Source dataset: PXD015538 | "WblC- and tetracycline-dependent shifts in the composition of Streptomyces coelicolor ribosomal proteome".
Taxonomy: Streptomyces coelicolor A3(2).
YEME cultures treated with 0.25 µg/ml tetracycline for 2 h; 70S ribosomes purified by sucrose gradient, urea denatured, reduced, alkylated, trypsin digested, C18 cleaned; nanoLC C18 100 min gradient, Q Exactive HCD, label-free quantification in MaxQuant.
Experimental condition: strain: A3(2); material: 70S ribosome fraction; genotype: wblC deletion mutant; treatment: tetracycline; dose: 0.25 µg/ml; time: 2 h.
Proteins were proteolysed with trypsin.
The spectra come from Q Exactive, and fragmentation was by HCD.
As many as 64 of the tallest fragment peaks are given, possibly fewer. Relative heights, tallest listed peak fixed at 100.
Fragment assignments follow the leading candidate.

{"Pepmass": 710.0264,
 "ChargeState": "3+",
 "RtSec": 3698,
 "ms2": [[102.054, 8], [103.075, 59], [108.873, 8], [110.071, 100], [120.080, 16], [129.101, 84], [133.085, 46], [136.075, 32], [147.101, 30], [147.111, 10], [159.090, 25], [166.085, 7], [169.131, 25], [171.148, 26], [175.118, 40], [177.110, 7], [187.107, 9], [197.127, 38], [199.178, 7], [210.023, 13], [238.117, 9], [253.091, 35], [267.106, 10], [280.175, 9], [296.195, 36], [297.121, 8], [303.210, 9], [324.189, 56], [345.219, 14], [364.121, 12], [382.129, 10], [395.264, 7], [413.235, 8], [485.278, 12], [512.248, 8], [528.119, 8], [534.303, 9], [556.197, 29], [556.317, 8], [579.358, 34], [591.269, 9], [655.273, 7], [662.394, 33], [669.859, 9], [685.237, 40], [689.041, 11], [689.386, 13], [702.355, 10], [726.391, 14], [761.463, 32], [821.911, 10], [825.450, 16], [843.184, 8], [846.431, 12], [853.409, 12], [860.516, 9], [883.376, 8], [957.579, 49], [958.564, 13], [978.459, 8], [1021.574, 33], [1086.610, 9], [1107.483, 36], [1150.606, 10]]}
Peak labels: y1 +K = 147.111, y2 +R = 303.210, y4 +YL = 579.358, y5 +M[Oxidation] = 726.391, y6 +V = 825.450, y6^2 = 413.235, y8 +PV = 1021.574, y9 +E = 1150.606, y14^2 = 853.409, b3 +[Gln->pyro-Glu]-QLV = 324.189, b9 = 978.459, b10 +E = 1107.483, y1-H2O = 129.101, y5-CH4SO = 662.394, y6-CH4SO = 761.463, y8-CH4SO = 957.579, a2 = 197.127, a3 = 296.195, imm E = 102.054, imm H = 110.071, imm Y = 136.075
Hits:
  [Gln->pyro-Glu]-QLVVSSEHDEPVVM[Oxidation]YLRK | near certain, 99%
Mods: cyclisation to pyroglutamate on the N-terminus and oxidation on M14 | Formula: C94H150N24O30S | Precursor error: -4.5 ppm | Share of listed intensity explained: 49% | Order taken from the database: Q1-V3, S5-D9, P11-V12, Y15-L16